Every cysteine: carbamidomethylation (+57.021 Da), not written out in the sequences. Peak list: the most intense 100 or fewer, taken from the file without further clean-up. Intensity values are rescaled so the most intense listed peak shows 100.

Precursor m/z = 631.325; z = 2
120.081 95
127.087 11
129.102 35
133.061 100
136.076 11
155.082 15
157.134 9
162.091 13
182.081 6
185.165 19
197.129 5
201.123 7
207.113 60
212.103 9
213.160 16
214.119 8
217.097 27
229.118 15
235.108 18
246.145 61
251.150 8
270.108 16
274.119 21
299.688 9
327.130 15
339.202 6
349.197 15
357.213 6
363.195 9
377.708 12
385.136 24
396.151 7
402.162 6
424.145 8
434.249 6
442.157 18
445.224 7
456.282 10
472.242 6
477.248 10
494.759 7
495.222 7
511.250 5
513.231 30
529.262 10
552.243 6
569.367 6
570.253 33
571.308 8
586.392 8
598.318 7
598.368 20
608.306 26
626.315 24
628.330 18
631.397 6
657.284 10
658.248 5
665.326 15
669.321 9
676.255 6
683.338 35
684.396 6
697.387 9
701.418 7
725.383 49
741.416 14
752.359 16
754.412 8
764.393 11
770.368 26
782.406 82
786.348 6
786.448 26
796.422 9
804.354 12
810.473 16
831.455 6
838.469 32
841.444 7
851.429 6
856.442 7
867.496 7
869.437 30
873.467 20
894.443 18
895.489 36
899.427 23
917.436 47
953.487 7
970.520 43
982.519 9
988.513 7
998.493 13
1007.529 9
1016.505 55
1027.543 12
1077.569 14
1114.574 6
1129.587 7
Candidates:
- FSGPGDDKLVIN	almost certain, 99%
Modified residues: none; Molecular formula: C56H88N14O19; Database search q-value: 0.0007; From protein: Galectin (lec-12, Q5ZR27); Neutral mass: 1260.635 Da
Matched peaks: Imm-F at 120.081, y1+ at 133.061, a2+ at 207.113, int(GPG) at 212.103, b2-H2O+ at 217.097, y2-NH3+ at 229.118, b2+ at 235.108, y2+ at 246.145, int(PGD) at 270.108, b3-H2O+ at 274.119, int(GPGD) at 327.130, int(DKL) at 357.213, int(PGDD) at 385.136, int(DKLV) at 456.282, int(DDKL) at 472.242, y9-NH3++ at 477.248, int(PGDDK) at 513.231, y5-NH3+ at 569.367, y5+ at 586.392, int(PGDDKL) at 626.315, b7-H2O+ at 658.248, b7+ at 676.255, y6-NH3+ at 684.396, y6+ at 701.418, b8-H2O+ at 786.348, b8+ at 804.354, y8-NH3+ at 856.442, y8+ at 873.467, b9-H2O+ at 899.427, b9+ at 917.436, y9-NH3+ at 953.487, y9+ at 970.520, a10+ at 988.513, b10-H2O+ at 998.493, b10+ at 1016.505, y10+ at 1027.543, y11+ at 1114.574, b11+ at 1129.587

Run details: The sample is from Caenorhabditis elegans. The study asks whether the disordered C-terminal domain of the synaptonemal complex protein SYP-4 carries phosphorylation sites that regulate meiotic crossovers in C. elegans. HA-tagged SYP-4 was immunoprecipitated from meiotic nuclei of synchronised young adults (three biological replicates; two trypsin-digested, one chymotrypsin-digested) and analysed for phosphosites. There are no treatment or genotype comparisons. Sample details: strain: syp-4::ha(ie29); gfp::cosa-1(meIs8); genotype: HA-tagged SYP-4, GFP-tagged COSA-1; material: meiotic nuclei from germline; time: young adult (48 hours after L1); medium: peptone-enriched nematode growth medium with E. coli OP50; treatment: bait: anti-HA antibody (SYP-4::HA); extract: anti-HA immunoprecipitation, in-gel digestion. Proteolysis: chymotrypsin.